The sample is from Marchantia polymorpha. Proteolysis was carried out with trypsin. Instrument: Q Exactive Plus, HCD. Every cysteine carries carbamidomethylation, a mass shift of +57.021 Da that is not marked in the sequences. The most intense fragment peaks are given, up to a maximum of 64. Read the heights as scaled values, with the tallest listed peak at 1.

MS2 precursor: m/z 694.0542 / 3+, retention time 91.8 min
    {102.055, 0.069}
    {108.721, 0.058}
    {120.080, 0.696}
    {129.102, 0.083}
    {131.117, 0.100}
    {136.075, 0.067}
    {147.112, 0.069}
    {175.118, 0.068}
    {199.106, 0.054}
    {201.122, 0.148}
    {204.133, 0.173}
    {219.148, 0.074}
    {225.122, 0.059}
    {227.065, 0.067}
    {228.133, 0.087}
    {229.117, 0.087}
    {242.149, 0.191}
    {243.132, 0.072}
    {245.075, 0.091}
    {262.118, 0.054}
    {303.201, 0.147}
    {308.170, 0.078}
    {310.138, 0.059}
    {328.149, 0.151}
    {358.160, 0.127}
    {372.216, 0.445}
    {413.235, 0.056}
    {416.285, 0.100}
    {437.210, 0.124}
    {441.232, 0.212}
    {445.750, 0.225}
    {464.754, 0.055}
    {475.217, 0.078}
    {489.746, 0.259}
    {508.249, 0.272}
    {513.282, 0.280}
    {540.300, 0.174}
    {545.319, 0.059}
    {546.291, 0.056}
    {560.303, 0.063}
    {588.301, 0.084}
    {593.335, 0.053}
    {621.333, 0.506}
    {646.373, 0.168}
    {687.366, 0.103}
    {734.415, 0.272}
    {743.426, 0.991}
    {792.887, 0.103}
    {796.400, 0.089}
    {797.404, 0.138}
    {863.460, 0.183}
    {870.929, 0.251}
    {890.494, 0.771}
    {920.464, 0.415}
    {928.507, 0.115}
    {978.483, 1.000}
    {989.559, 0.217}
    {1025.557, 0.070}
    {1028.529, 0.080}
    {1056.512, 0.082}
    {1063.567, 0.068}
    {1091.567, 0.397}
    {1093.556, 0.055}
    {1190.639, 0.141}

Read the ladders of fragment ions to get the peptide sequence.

The neutral mass of the precursor (m/z 694.0542, 3+) is 2079.141 Da.

y fragments, read from the C-terminus, starting with one water and one proton (19.018):
y1 147.112: +128.094 = K
y2 204.133: +57.021 = G
y3 303.201: +99.068 = V
y4 416.285: +113.084 = L/I
y6 646.373: +230.088 = a gap consistent with E + T
y7 743.426: +97.053 = P
y8 890.494: +147.068 = F
y9 989.559: +99.065 = V
Beyond the last y ion, up to the whole peptide (MH+): 1090.59 = residues not identified by this step

From the N-terminus, the b series, with one proton (1.007) as its origin:
b? 308.170: +307.163 = residues not identified by this step
b? 437.210: +129.040 = E
b? 508.249: +71.039 = A
b? 621.333: +113.084 = L/I
b? 734.415: +113.082 = L/I
b? 863.460: +129.045 = E
b? 978.483: +115.023 = D
b? 1091.567: +113.084 = L/I
b? 1190.639: +99.072 = V

The steps fix <gap 307.163>EALLEDLVFP<gap 230.088>LVGK, where a mass stands for residues that they leave open. Mass does not tell L from I, so L stands for either.

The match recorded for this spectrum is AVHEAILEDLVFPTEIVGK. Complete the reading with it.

307.163 = AVH (calculated 307.164)
230.088 = TE (calculated 230.090)
The peptide's calculated mass is 2079.125 Da.

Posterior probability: 0.90
Peak assignments:
147.112 → y1
204.133 → y2
303.201 → y3
416.285 → y4
646.373 → y6
743.426 → y7
372.216 → y7++
890.494 → y8
445.750 → y8++
989.559 → y9
308.170 → b3
437.210 → b4
508.249 → b5
621.333 → b6
734.415 → b7
863.460 → b8
978.483 → b9
489.746 → b9++
1091.567 → b10
546.291 → b10++
1190.639 → b11
129.102 → y1-H2O
593.335 → a6
1063.567 → a10
199.106 → internal-PT
201.122 → internal-DL-CO
225.122 → internal-LE-H2O
227.065 → internal-ED-H2O
229.117 → internal-DL
243.132 → internal-LE
245.075 → internal-ED
310.138 → internal-PTE-H2O
328.149 → internal-PTE
358.160 → internal-LED
441.232 → internal-PTEI
475.217 → internal-FPTE
540.300 → internal-PTEIV
102.055 → E immonium
120.080 → F immonium